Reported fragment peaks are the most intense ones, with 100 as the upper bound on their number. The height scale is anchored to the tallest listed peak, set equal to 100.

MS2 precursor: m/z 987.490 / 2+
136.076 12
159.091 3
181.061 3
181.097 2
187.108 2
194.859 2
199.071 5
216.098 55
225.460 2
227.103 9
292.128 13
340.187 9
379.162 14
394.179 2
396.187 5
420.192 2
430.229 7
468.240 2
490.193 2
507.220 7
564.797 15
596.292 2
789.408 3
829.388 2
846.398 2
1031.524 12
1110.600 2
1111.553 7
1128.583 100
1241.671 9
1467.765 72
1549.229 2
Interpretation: SQYQPELPPC(cam)LQGTTVR
Assignment confidence: very likely, 90%
Chemical formula: C85H136N24O28S
Calculated mass: 1972.9677 Da
Bond coverage: 6 of 16
Order taken from the database: S1-Q2, P5-E6, P9-R17
Ion assignments:
1031.524 → y9
1128.583 → y10
564.797 → y10²⁺
1241.671 → y11
1467.765 → y13
216.098 → b2
379.162 → b3
507.220 → b4
846.398 → b7
1111.553 → y10-NH3
789.408 → y14-H2O²⁺
199.071 → b2-NH3
490.193 → b4-NH3
227.103 → internal PE
292.128 → internal QY
340.187 → internal PEL
136.076 → imm Y

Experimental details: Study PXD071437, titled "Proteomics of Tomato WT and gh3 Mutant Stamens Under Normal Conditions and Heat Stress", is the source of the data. Species sampled: Solanum lycopersicum. Sample details: strain: Micro-Tom; material: stamens from 10 mm floral buds. Enzymatic digestion was performed using trypsin. Acquired on Q Exactive.